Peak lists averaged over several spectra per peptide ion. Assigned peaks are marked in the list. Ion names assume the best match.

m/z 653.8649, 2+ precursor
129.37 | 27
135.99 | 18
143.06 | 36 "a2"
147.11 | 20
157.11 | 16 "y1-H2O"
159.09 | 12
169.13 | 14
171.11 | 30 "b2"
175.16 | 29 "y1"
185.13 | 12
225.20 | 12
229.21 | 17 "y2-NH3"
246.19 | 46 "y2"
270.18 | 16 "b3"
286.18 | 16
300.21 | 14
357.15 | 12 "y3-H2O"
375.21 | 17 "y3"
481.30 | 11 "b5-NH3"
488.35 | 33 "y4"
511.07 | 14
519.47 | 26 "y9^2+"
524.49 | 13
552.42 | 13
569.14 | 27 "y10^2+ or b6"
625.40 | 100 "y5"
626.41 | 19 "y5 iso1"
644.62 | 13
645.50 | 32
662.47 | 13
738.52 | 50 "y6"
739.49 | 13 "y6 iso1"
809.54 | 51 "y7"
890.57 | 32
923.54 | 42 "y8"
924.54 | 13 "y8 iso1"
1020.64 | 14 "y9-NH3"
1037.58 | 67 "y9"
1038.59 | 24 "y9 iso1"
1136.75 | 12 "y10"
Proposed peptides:
- GLVNNAIHLEAR | high, 99%
Intensity explained: 73%
Bond coverage: 10 of 11

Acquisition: This one is from Zea mays. Fragmentation technique: HCD. Fragments were measured at unit resolution, so match them within 0.5 m/z.